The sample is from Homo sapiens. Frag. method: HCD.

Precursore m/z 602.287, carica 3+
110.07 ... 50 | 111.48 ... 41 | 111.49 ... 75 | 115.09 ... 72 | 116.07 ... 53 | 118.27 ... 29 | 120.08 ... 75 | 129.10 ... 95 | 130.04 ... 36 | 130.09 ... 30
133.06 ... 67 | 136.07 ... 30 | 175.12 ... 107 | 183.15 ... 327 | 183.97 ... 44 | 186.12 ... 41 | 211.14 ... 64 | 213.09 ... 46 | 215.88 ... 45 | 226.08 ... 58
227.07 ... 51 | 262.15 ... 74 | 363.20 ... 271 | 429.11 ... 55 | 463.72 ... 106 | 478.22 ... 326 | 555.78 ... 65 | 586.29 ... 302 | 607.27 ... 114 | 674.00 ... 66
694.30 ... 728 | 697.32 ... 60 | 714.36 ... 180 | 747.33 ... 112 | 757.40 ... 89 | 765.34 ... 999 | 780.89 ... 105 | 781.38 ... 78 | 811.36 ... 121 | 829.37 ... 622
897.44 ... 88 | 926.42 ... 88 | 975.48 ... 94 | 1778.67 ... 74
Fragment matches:
175.12 y1+
183.15 internal-PL-CO
186.12 internal-KG
211.14 internal-PL
213.09 internal-DP
227.07 b2-H2O+
262.15 y2+
363.20 y3+
478.22 y4+
607.27 y5+
694.30 y6+
747.33 y7-H2O+
765.34 y7+
975.48 y9+
Top candidate: EDTAKGLDPLASEDTSR
Conf.: 99%
PTMs: none
Chemical formula: C73H121N21O32
Bond coverage: 8 of 16
Protein: Outer kinetochore KNL1 complex subunit ZWINT (ZWINT, O95229)
Location: 70-86
Species: Homo sapiens
Residues whose order the peaks leave open: E1-D8, P9-L10